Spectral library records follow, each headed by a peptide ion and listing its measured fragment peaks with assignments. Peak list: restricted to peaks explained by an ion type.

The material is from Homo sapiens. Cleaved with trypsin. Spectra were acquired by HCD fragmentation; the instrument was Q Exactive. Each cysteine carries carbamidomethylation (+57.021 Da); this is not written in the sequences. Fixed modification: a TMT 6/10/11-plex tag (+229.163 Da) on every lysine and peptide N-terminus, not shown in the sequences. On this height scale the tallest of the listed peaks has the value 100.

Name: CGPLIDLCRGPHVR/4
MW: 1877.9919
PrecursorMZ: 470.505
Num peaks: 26
175.119 23 y1+
201.124 10 int. ID-CO
229.118 2 int. ID
230.170 19 intact tag
235.118 2 int. PH
274.186 3 y2+
362.205 11 a1+
390.201 28 b1+
419.227 10 a2+
432.718 2 y7-NH3++
441.231 4 y7++
447.222 100 b2+
489.259 4 y8-NH3++
497.771 28 y8++
508.299 5 y4+
544.275 4 b3+
555.285 29 y9++
565.320 12 y5+
603.314 2 y10-NH3++
611.826 19 y10++
629.364 25 a4+
657.358 25 b4+
668.370 5 y11++
704.395 4 y6-NH3+
864.429 7 y7-NH3+
1092.536 2 y9-NH3+
Conf.: 99%

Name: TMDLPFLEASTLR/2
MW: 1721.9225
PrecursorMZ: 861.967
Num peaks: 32
120.081 8 F immonium
175.119 24 y1+
187.144 5 int. TL-CO
215.139 5 int. TL
230.170 58 intact tag
243.134 3 int. LE
245.128 6 int. PF
271.177 5 y2-NH3+
288.203 4 y2+
303.223 11 a1+
331.218 18 b1+
358.212 6 int. LPF
434.262 3 a2+
462.259 9 b2+
487.256 8 int. PFLE
547.320 20 y5+
577.286 100 b3+
662.373 5 a4+
676.365 4 y6+
690.369 35 b4+
787.425 4 b5+
789.449 4 y7+
906.494 5 a6+
934.491 25 b6+
936.514 4 y8+
1033.567 31 y9+
1047.576 8 b7+
1128.645 4 y10-H2O+
1146.651 52 y10+
1176.618 7 b8+
1261.677 6 y11+
1392.712 8 y12+
Conf.: 99%

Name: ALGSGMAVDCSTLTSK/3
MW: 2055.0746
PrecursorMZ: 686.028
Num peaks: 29
133.043 10 C(cam) immonium
143.118 3 int. LG-CO
171.113 3 int. LG
215.103 3 int. VD
230.170 42 intact tag
273.212 3 a1+
276.065 13 int. DC
286.139 8 int. AVD
301.207 13 b1+
376.276 49 y1+
414.292 12 b2+
463.308 61 y2+
471.312 9 b3+
530.350 2 a4+
558.344 9 b4+
564.355 95 y3+
587.372 3 a5+
597.354 6 b5-H2O+
615.366 63 b5+
677.440 32 y4+
718.411 15 a6+
746.407 73 b6+
778.490 10 y5+
789.451 11 a7+
817.444 100 b7+
865.517 8 y6+
916.512 22 b8+
1025.548 3 y7+
1031.539 31 b9+
Conf.: 90%

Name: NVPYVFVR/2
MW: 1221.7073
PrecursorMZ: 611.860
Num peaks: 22
120.081 39 F immonium
136.076 26 Y immonium
158.092 13 y1-NH3+
175.119 62 y1+
230.170 100 intact tag
257.160 10 y2-NH3+
316.218 14 a1+
344.213 73 b1+
360.192 23 int. VPY
404.229 11 y3-NH3+
415.287 35 a2+
443.281 72 b2+
507.261 10 int. PYVF
606.331 6 int. PYVFV
675.403 11 a4+
703.398 50 b4+
763.417 7 y6-NH3+
774.472 9 a5+
780.441 47 y6+
802.465 42 b5+
879.512 11 y7+
949.538 11 b6+
Conf.: 99%